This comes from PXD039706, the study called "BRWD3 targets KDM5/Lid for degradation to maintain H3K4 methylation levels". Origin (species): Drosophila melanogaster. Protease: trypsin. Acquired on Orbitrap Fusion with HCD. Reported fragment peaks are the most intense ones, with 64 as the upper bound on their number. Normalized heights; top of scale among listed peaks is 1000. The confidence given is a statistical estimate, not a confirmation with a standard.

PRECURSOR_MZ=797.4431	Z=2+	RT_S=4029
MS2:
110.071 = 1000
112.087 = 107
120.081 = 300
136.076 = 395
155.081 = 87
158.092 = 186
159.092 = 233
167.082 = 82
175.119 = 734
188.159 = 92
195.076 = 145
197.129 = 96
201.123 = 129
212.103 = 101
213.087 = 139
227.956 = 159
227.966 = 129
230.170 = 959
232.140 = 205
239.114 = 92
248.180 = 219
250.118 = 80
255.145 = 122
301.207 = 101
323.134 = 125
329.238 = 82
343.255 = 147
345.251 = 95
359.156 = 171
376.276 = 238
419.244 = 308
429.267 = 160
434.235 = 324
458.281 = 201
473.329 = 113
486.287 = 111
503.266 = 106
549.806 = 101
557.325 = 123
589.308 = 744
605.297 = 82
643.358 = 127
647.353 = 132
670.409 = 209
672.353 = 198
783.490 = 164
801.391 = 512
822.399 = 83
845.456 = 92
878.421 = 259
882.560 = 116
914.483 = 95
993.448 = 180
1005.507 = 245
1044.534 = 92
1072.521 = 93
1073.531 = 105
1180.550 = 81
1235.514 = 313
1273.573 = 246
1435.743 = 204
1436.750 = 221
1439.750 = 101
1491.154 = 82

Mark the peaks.
175.12 y1+ | 434.24 y4+ | 429.27 b3+ | 486.29 b4+ | 557.33 b5+ | 670.41 b6+ | 783.49 b7+ | 882.56 b8+ | 158.09 y1-NH3+ | 112.09 immonium R-NH3 | 136.08 immonium Y | 230.17 tag ion

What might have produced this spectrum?
[TMT6plex]-GAAGALLVYDATSR (almost certain)

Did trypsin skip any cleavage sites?
No.

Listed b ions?
b3, b4, b5, b6, b7 and b8.